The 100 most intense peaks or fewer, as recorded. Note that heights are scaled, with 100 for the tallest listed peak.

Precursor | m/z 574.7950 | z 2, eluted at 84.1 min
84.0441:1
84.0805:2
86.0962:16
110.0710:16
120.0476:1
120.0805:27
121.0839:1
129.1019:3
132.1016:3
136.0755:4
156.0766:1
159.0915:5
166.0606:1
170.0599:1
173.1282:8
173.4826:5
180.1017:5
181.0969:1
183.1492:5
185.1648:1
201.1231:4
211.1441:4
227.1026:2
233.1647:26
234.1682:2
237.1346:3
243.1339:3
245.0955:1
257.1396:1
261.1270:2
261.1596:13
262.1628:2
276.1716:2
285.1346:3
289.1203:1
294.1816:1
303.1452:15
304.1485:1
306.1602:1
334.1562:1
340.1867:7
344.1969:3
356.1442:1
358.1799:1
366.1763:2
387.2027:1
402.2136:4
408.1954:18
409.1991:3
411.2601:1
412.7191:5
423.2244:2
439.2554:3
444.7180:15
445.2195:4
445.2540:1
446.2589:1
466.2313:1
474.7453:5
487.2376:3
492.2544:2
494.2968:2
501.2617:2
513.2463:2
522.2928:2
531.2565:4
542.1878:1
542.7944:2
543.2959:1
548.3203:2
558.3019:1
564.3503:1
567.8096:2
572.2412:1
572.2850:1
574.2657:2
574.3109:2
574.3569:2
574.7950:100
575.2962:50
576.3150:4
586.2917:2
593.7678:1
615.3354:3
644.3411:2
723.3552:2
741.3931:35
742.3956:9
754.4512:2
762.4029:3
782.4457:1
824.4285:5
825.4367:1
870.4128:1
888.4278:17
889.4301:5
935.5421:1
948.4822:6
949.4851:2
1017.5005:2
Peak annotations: y(2) +HF = 303.15 | y(3) +V = 402.21 | y(4) +E = 531.26 | y(5) +I = 644.34 | y(6) +P = 741.39 | y(7) +M(+15.99) = 888.43 | y(7)^2 = 444.72 | y(8)^2 +I = 501.26 | b(2) +FI = 261.16 | b(3) +M(+15.99) = 408.20 | b(8)^2 = 492.25 | y(2)-H2O = 285.13 | y(4)-H2O = 513.25 | y(7)-CH4SO = 824.43 | y(7)-H2O = 870.41 | y(7)-CH4SO^2 = 412.72 | b(3)-CH4SO = 344.20 | b(4)-H2O = 487.24 | b(7)-CH4SO = 782.45 | a(2) = 233.16 | precursor-CH4SO^2 = 542.79 | precursor^2 = 574.80 | PI-CO internal = 183.15 | PI internal = 211.14 | VH internal = 237.13 | IE internal = 243.13 | M(+15.99)P internal = 245.10 | IM(+15.99) internal = 261.13 | PIE internal = 340.19 | IM(+15.99)P internal = 358.18 | EVH internal = 366.18 | PIEV internal = 439.26 | PIEVH internal = 576.32 | Imm-E-H2O = 84.04 | Imm-L/I = 86.10 | Imm-H = 110.07 | Imm-F = 120.08 | Imm-F 13C = 121.08 | a(2) 13C = 234.17 | b(2) 13C = 262.16 | y(2) 13C = 304.15 | b(3) 13C = 409.20 | y(7)^2 13C = 445.22 | precursor-CH4SO^2 13C = 543.30 | precursor^2 13C = 575.30 | y(6) 13C = 742.40 | y(7)-CH4SO 13C = 825.44 | y(7) 13C = 889.43
Sequence: FIM(+15.99)PIEVHF, 99%
Explained intensity: 80%
Organism: Homo sapiens
Order taken from the database: none
Likely co-fragmented peptide: SLWFKPEEL, 2+, precursor 574.80. Ions: y(1) = 132.10 | b(2) = 201.12 | b(3) = 387.20 | y(5) = 615.34 | y(6) = 762.40 | y(7) = 948.48 | b(8) = 1017.50

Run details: This one is from Homo sapiens. Sample preparation did not include digestion with a protease. Fragmentation was carried out by HCD, with Orbitrap Fusion as the instrument.